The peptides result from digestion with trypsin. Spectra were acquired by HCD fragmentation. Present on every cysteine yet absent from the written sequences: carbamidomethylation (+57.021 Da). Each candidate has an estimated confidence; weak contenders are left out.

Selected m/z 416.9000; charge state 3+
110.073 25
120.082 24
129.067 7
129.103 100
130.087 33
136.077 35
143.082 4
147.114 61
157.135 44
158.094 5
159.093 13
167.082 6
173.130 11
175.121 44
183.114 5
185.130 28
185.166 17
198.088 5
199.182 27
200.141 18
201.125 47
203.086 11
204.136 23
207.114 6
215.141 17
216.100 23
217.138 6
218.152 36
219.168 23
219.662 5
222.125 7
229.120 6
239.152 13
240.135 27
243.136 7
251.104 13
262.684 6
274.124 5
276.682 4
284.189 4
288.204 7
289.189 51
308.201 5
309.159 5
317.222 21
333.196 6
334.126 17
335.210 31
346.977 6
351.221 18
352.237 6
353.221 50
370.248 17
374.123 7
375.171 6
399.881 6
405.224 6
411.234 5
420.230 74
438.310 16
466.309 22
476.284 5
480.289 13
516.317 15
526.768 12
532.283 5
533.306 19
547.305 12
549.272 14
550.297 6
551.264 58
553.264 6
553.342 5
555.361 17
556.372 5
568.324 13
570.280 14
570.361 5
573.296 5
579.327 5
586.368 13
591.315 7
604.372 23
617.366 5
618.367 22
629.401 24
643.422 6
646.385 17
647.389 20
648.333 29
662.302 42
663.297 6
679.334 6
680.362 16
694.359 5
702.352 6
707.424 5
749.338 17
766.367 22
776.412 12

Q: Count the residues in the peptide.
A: 11 residues long.

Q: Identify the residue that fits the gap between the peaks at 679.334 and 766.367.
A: Observed difference: 87.033. Matching residue: serine (S). Residue mass: 87.032.

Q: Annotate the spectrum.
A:
| m/z | ion |
|---|---|
| 147.11 | y1 |
| 218.15 | y2 |
| 289.19 | y3 |
| 420.23 | y4 |
| 679.33 | y6 |
| 766.37 | y7 |
| 370.25 | b3 |
| 570.36 | b5 |
| 129.10 | y1-H2O |
| 130.09 | y1-NH3 |
| 200.14 | y2-H2O |
| 201.13 | y2-NH3 |
| 662.30 | y6-NH3 |
| 749.34 | y7-NH3 |
| 375.17 | y7-NH3^2 |
| 239.15 | b2-H2O |
| 240.14 | b2-NH3 |
| 352.24 | b3-H2O |
| 353.22 | b3-NH3 |
| 466.31 | b4-NH3 |
| 553.34 | b5-NH3 |
| 276.68 | b5-H2O^2 |
| 274.12 | internal-MAA |
| 334.13 | internal-MMA |

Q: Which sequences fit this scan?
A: QKLISQMMAAK (high, 99%)